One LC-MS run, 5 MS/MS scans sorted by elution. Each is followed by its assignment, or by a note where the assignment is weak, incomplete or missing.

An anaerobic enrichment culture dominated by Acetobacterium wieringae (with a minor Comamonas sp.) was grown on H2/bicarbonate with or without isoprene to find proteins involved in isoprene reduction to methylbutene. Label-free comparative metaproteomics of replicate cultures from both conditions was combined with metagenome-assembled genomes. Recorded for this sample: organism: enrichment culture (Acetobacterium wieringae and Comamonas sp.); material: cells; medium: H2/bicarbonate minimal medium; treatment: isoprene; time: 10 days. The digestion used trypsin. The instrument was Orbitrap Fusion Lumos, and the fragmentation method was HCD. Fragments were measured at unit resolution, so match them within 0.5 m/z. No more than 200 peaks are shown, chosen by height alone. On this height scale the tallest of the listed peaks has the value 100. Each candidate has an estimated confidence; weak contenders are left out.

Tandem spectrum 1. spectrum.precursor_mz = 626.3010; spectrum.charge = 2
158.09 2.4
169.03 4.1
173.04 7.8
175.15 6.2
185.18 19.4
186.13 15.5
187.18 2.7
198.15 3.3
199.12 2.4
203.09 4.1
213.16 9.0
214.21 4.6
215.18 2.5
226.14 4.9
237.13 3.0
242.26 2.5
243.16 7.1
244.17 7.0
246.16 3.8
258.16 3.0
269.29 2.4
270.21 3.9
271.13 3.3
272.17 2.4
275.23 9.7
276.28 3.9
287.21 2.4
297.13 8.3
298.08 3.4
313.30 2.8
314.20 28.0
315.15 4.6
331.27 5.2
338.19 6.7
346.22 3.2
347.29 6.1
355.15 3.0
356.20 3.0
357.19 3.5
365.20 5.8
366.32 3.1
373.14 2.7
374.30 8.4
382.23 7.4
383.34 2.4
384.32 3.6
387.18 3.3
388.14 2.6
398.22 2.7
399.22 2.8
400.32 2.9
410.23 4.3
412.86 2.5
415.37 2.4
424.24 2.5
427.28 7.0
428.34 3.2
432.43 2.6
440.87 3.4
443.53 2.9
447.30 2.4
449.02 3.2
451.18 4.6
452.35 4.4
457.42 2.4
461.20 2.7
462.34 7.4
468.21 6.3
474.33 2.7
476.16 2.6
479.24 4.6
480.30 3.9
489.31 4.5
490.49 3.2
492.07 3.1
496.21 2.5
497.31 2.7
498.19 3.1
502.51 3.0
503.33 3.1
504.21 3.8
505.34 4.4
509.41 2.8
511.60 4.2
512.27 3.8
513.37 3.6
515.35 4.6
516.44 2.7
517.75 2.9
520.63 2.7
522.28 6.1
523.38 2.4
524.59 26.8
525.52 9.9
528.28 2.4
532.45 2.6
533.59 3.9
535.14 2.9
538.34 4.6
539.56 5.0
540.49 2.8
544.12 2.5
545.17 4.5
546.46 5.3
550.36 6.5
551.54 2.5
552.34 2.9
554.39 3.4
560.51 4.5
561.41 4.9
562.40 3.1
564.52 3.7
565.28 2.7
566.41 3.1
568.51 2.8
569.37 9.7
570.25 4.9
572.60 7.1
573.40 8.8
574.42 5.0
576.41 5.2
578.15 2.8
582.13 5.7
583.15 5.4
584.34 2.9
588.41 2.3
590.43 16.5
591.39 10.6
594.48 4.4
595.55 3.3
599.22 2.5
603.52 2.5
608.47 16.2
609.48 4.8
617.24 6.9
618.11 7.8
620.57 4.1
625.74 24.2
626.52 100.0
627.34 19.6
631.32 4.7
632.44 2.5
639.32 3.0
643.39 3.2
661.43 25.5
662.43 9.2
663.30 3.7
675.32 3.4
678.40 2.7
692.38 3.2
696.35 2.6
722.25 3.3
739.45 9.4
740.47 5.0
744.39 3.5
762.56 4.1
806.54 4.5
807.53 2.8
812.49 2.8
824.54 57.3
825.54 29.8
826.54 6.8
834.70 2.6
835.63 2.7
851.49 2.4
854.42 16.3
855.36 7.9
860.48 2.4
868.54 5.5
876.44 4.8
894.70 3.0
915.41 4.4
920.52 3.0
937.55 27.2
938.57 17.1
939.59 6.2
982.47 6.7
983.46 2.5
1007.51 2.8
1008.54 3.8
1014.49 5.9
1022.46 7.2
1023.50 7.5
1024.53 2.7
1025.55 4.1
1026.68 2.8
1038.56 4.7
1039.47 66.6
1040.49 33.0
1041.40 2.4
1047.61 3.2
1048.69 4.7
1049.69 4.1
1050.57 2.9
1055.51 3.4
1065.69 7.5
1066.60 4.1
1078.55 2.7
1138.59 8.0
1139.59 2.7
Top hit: none found
Precursor neutral mass: 1250.587 Da

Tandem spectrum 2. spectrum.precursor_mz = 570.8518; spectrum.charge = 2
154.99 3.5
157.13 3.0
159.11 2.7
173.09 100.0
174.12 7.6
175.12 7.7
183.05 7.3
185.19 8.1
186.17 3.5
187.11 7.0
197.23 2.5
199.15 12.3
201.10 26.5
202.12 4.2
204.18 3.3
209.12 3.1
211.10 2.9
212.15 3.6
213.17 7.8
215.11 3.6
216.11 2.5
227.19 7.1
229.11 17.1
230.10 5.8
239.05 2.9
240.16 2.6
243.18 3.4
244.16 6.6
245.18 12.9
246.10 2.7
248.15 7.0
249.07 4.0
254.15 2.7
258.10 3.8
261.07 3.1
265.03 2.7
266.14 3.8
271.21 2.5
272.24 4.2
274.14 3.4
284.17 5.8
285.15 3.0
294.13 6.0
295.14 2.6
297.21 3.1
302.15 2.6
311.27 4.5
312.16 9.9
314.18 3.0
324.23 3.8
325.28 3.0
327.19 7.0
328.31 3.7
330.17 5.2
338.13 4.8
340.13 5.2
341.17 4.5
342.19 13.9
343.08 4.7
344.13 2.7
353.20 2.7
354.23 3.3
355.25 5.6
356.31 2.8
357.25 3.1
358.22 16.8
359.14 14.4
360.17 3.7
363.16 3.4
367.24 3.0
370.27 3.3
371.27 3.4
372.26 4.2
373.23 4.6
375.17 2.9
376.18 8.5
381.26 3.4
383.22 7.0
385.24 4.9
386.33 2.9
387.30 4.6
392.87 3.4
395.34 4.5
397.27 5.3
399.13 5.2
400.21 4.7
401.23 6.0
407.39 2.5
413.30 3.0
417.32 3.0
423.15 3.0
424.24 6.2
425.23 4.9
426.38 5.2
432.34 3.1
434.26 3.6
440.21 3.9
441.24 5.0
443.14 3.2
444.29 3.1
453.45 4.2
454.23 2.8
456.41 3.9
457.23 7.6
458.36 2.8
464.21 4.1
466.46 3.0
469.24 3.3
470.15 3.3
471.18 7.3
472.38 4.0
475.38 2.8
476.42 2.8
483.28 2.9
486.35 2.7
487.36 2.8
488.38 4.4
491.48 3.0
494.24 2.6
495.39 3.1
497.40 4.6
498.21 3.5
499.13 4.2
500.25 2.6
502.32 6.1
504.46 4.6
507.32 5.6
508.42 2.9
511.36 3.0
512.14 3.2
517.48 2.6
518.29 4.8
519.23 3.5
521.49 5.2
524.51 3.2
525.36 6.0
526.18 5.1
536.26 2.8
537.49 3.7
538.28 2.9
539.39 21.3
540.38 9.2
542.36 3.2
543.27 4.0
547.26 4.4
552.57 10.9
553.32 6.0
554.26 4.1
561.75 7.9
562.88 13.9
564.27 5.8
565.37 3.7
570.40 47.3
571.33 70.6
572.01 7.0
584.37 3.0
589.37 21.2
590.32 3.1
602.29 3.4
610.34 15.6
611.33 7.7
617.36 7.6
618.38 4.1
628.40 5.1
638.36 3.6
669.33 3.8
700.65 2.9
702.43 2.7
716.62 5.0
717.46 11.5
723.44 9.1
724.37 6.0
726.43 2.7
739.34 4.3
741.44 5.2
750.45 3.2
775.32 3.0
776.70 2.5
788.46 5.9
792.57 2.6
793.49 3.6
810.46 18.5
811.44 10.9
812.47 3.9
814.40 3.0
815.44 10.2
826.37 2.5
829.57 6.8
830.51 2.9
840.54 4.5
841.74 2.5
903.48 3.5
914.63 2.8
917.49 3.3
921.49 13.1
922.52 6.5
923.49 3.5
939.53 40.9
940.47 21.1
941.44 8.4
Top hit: unidentified
Precursor neutral mass: 1139.689 Da

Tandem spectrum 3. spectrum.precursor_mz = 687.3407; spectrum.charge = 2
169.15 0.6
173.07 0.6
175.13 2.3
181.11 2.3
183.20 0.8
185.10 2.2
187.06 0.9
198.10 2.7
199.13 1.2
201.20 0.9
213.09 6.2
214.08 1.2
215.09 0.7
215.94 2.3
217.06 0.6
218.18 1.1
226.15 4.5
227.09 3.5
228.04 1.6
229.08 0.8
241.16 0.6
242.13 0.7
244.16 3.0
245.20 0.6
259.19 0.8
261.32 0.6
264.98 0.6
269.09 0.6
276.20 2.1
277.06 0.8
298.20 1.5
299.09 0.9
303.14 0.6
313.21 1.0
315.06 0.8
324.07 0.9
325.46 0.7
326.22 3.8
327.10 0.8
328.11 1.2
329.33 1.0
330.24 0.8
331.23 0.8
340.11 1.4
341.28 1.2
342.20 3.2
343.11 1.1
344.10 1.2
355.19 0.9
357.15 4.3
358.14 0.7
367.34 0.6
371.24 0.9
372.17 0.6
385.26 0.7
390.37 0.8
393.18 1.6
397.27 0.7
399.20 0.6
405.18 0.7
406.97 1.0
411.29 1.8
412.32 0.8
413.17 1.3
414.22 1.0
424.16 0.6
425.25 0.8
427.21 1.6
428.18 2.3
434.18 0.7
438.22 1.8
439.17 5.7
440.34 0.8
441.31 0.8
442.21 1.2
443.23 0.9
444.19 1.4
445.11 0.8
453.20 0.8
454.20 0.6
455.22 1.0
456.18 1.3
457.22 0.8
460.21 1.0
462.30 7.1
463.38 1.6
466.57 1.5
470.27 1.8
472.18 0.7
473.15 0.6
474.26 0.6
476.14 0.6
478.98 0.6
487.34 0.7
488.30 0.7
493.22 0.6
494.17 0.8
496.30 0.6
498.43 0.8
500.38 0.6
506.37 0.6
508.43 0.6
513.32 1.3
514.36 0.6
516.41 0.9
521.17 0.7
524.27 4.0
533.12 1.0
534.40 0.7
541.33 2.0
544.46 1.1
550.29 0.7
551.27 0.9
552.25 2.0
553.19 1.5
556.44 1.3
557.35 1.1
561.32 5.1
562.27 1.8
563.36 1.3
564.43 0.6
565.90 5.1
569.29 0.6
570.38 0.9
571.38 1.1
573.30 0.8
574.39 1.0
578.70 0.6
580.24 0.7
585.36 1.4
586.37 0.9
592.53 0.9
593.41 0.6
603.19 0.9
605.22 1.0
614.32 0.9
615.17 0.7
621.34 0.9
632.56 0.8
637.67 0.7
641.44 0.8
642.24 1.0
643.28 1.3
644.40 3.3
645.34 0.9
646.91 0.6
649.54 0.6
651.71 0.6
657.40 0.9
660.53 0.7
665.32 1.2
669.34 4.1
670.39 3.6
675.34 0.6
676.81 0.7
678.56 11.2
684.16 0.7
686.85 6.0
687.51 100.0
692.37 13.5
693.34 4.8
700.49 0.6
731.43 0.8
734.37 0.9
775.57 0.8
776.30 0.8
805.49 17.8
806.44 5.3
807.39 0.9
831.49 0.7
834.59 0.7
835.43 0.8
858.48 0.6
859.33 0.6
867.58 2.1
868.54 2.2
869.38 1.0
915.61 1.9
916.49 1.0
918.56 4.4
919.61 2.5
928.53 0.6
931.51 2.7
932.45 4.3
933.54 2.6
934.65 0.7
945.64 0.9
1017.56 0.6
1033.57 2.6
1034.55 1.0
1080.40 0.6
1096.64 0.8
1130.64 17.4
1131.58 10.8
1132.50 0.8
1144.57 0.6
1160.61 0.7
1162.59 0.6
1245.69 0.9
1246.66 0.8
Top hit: QDPDIIMVGETR, probability 0.99
Error: +0.9 ppm | Share of listed intensity explained: 34% | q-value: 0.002 | Precursor neutral mass: 1372.667 Da | Order not shown by the fragments: none
Marked peaks:
ion	m/z
y1	175.13
b2-H2O	226.15
b2	244.16
y2-NH3	259.19
y2	276.20
a3	313.21
y3	405.18
a4	428.18
b4-H2O	438.22
b4-NH3	439.17
b4-NH3 13C	440.34
b4	456.18
y4	462.30
y4 13C	463.38
a5	541.33
b5-H2O	551.27
b5-NH3	552.25
y5	561.32
y5 13C	562.27
y10^2	565.90
b5	569.29
b6-NH3	665.32
p-H2O^2	678.56
y6	692.37
y6 13C	693.34
y7	805.49
y7 13C	806.44
y8	918.56
y8 13C	919.61
y9	1033.57
y9 13C	1034.55
y10	1130.64
y10 13C	1131.58
y11	1245.69
y11 13C	1246.66

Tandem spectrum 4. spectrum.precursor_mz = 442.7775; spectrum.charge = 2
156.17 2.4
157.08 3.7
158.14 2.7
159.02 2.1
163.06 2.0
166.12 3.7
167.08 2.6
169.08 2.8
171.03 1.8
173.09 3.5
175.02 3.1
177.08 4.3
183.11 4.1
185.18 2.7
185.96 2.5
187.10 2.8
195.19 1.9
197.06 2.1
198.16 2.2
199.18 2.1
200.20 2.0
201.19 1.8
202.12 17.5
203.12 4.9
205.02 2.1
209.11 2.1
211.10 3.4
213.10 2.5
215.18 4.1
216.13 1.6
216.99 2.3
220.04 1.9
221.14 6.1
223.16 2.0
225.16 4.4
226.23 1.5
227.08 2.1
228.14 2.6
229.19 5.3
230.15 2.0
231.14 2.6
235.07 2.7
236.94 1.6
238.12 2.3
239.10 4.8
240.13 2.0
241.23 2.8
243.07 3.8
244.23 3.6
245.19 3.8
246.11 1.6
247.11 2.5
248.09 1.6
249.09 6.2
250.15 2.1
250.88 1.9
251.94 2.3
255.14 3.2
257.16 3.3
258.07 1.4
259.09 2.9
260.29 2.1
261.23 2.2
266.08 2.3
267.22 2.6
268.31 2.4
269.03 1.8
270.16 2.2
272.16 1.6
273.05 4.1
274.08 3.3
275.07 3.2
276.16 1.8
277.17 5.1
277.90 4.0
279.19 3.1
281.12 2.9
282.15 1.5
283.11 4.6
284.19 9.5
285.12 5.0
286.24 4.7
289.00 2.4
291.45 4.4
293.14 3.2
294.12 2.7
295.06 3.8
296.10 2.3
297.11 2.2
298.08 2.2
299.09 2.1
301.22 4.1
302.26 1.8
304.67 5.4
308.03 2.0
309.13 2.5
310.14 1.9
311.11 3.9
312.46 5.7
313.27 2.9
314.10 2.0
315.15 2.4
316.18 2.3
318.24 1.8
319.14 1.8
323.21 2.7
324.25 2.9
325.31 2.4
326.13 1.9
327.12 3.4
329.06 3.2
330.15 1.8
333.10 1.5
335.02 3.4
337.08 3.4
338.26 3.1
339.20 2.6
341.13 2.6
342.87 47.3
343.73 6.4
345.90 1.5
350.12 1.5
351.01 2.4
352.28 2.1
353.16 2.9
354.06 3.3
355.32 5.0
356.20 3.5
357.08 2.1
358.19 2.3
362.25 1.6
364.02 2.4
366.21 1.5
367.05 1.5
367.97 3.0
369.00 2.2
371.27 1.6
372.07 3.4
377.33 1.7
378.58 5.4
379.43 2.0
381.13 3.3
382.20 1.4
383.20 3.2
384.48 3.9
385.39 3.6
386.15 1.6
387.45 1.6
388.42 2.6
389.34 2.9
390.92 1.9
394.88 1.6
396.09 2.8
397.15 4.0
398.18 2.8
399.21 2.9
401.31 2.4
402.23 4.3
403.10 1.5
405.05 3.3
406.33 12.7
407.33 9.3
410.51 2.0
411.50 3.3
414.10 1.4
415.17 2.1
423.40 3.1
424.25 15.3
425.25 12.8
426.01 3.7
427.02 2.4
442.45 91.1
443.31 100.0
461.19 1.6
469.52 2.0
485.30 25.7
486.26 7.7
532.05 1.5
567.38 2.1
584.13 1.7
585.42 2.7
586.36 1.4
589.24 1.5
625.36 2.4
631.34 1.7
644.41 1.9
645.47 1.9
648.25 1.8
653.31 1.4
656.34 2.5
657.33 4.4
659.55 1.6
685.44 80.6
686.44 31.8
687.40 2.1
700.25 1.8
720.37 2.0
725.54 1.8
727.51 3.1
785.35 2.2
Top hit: unidentified
Precursor neutral mass: 883.540 Da

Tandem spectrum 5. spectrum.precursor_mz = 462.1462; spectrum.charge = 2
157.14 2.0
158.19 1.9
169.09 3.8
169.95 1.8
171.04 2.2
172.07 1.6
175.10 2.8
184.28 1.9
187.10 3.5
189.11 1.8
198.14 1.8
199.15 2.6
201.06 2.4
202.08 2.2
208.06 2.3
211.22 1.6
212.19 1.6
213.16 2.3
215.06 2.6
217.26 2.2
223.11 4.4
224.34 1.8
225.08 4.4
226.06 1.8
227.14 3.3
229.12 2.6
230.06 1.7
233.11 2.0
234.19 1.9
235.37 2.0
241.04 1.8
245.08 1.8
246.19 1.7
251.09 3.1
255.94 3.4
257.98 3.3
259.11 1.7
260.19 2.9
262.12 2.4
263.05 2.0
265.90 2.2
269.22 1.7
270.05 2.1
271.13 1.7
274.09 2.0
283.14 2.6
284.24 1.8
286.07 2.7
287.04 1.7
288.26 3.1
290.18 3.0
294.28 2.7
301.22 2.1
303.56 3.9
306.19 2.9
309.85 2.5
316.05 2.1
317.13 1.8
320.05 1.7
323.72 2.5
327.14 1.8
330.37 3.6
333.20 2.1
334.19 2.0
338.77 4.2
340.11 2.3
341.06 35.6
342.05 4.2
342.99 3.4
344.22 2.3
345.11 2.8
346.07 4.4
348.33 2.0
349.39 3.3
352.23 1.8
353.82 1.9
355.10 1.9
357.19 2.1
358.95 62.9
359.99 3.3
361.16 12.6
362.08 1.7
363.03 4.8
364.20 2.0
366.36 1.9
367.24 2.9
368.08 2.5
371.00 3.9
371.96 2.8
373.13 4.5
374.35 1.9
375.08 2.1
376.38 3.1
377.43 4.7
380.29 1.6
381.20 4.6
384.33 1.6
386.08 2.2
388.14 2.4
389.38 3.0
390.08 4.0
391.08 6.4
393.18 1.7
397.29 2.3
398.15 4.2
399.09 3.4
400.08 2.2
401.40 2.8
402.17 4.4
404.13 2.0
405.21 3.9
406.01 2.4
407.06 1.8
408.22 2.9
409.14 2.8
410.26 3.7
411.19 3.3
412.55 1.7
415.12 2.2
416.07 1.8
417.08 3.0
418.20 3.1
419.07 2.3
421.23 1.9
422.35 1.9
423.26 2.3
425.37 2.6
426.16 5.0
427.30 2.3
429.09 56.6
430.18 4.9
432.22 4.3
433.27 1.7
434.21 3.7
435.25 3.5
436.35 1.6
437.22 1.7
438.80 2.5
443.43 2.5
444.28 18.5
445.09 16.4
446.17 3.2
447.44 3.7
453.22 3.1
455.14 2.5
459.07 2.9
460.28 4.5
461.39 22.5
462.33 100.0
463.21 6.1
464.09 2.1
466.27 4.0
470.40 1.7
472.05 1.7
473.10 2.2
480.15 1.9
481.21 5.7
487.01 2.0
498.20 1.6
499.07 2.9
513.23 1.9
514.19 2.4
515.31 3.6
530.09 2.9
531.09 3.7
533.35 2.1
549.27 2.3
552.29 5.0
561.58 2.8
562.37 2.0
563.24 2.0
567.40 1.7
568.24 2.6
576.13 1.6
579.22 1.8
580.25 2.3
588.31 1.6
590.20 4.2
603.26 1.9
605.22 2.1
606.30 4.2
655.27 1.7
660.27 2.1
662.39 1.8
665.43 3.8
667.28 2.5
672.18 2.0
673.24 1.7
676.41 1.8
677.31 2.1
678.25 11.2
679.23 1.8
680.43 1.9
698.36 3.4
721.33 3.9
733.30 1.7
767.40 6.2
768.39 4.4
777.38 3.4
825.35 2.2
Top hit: no confident match
Precursor neutral mass: 922.278 Da